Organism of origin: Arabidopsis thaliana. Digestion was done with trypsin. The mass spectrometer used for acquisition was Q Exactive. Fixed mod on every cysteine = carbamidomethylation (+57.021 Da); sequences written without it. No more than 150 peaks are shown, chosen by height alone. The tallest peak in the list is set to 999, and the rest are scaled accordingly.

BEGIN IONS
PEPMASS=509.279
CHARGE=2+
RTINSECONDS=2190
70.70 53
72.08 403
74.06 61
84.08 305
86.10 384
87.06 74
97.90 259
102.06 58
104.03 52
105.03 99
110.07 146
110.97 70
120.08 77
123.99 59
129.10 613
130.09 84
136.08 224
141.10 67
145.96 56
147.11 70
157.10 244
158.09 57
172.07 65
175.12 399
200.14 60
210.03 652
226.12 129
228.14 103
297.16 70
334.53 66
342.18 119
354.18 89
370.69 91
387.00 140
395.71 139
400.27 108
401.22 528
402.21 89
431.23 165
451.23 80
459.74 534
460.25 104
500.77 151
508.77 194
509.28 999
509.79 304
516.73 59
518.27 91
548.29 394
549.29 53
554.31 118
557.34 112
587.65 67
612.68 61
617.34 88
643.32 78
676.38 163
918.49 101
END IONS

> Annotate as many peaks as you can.
175.12: y1 +R | 401.22: y3 +PE | 548.29: y4 +F | 676.38: y5 +K | 395.71: y6^2 +N | 431.23: y7^2 +A | 918.49: y8 +G | 459.74: y8^2 | 157.10: b2 +VG | 228.14: b3 +A | 342.18: b4 +N | 617.34: b6 +KF | 158.09: y1-17 | 451.23: y8-17^2 | 129.10: a2 | 200.14: a3 | 500.77: prec-17^2 | 509.28: prec^2 | 72.08: imm(V) | 84.08: imm(K-17) | 87.06: imm(N) | 102.06: imm(E) | 120.08: imm(F) | 460.25: y8^2 isotope | 509.79: prec^2 isotope | 549.29: y4 isotope

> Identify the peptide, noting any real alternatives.
VGANKFPER
Chance of being right: 99%

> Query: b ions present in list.
b2, b3, b4 and b6.

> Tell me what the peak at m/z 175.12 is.
The ion y1 accounts for m/z 175.12: the last residue (R), charge 1+.